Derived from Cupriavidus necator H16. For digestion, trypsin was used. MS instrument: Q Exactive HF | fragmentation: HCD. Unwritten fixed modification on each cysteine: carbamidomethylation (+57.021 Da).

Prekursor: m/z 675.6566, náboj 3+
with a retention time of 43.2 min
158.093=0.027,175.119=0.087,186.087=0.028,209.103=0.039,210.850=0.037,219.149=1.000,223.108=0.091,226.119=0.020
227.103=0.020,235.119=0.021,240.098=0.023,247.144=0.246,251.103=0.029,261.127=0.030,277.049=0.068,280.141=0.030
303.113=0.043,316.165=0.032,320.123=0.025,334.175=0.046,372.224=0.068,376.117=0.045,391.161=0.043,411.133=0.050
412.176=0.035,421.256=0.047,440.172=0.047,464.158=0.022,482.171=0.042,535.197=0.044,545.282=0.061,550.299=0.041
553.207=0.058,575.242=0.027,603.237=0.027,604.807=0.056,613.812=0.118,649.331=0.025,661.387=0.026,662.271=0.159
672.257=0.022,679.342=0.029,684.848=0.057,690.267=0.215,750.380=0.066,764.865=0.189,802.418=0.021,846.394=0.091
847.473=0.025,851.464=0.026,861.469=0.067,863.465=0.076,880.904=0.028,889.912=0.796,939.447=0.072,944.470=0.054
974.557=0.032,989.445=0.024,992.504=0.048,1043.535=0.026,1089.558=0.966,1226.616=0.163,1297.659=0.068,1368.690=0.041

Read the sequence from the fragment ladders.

Precursor m/z 675.6566, charge 3+, neutral mass 2023.948 Da.

y series, read from the C-terminus, beginning at water plus a proton (19.018):
y1 175.119: +156.101 = R
y3 421.256: +246.137 = a gap that may be F + V (this step gives no order)
y4 550.299: +129.043 = E
y5 679.342: +129.043 = E
y6 750.380: +71.038 = A
y7 863.465: +113.085 = L/I
y8 992.504: +129.039 = E
y9 1089.558: +97.054 = P
y10 1226.616: +137.058 = H
y11 1297.659: +71.043 = A
y12 1368.690: +71.031 = A
How far from the last y ion to MH+? 656.27 = a gap, left open

b series, read from the N-terminus, starting from a proton (1.007):
b2 247.144: +246.137 = a gap that may be F + V (this step gives no order)
b3 334.175: +87.031 = S

From b 334.175, y 1368.690 and the neutral mass: 323.10 = a gap that may be C(+57.02) + Y (this step gives no order)

Result: [gap 246.137]S[gap 323.10]AAHPELAEE[gap 246.137]R, incomplete where a mass is shown. L is written for L/I.

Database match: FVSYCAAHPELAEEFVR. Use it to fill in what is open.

- FV: calculated 246.137, observed 246.137
- YC[Carbamidomethyl]: calculated 323.094, observed 323.10
- FV: calculated 246.137, observed 246.137
Peptide mass: 2023.946 Da (calculated).

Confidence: 99%
Peak annotations: 175.119 [y1] | 421.256 [y3] | 550.299 [y4] | 679.342 [y5] | 750.380 [y6] | 863.465 [y7] | 992.504 [y8] | 1089.558 [y9] | 545.282 [y9++] | 1226.616 [y10] | 613.812 [y10++] | 1297.659 [y11] | 649.331 [y11++] | 1368.690 [y12] | 684.848 [y12++] | 764.865 [y13++] | 846.394 [y14++] | 889.912 [y15++] | 939.447 [y16++] | 247.144 [b2] | 334.175 [b3] | 158.093 [y1-NH3] | 604.807 [y10-H2O++] | 880.904 [y15-H2O++] | 316.165 [b3-H2O] | 219.149 [a2] | 209.103 [int AH] | 223.108 [int SY-CO] | 227.103 [int PE] | 235.119 [int HP] | 251.103 [int SY] | 280.141 [int AAH] | 303.113 [int CAA] | 411.133 [int SYC] | 440.172 [int CAAH] | 482.171 [int SYCA]